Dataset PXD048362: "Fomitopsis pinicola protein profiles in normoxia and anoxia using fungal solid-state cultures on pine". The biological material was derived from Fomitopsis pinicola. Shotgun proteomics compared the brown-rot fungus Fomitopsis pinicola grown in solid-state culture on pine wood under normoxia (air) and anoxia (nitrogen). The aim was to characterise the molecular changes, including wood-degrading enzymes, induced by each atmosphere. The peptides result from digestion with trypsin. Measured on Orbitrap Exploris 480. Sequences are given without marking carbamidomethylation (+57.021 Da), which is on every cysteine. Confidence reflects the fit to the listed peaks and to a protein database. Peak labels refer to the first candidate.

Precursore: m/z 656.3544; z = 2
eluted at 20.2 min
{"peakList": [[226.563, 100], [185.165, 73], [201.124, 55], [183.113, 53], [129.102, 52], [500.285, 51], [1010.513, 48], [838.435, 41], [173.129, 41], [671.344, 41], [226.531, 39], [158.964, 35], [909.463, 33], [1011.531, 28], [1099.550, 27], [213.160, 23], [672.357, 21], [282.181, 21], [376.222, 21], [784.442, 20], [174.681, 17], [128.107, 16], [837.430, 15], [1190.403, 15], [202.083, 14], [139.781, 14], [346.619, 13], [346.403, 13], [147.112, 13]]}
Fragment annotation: y(1)-H2O at 129.102; y(1) at 147.112; a(2) at 185.165; b(2) at 213.160; y(4) at 500.285; y(6) at 671.344; y(7) at 784.442; b(9) at 909.463; y(10) at 1099.550
Best hit: VINSNIGNPQQK
Estimated probability: 0.99
Molecular formula: C55H94N18O19; Error: -0.0 ppm; Cleavages seen: 6 of 11; Order taken from the database: V1-I2, N3-N5, G7-N8